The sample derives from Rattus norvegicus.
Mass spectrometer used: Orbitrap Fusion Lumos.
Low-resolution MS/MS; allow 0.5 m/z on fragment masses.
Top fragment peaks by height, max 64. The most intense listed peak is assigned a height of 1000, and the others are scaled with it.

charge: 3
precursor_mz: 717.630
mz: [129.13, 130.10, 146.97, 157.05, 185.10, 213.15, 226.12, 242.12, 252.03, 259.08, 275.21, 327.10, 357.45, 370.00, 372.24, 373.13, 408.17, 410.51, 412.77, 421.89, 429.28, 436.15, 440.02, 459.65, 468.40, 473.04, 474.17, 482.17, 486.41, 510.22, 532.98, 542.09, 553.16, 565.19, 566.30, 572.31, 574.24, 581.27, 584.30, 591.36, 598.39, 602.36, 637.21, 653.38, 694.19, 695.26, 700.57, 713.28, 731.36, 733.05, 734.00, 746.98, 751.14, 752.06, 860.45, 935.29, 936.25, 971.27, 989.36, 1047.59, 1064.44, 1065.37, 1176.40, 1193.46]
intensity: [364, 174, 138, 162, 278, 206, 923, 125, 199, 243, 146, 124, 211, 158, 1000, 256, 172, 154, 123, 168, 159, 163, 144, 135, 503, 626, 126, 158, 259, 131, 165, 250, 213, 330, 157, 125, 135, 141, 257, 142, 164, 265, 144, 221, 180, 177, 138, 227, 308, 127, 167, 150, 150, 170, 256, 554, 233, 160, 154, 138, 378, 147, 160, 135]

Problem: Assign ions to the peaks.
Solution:
y1: 146.97
y2: 275.21
y3: 372.24
y5: 602.36
y6: 731.36
y7: 860.45
y8: 989.36
b2: 185.10
b4: 436.15
b5: 565.19
b6: 694.19
b8 2+: 459.65
y1-H2O: 129.13
y5-H2O: 584.30
b9-H3PO4 2+: 468.40
b10-H3PO4: 1064.44
b10-H3PO4 2+: 532.98
b11-H3PO4: 1193.46
b11-H2O 2+: 637.21
a2: 157.05
a4: 408.17
b9-H3PO4 or y16-H3PO4 2+: 935.29
y3 M+1: 373.13
b5 M+1: 566.30
b10-H3PO4 M+1: 1065.37

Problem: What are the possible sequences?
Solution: LANHEEGS(+79.97)DEEEEETPKK
Confidence: 99%
Alternatives: n/a

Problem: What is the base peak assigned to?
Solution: Peak m/z 372.24 -> y3: the last 3 residues (PKK), charge 1+.

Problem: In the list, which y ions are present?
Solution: y1, y2, y3, y5, y6, y7 and y8.

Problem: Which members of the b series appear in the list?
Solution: b2, b4, b5, b6 and b8.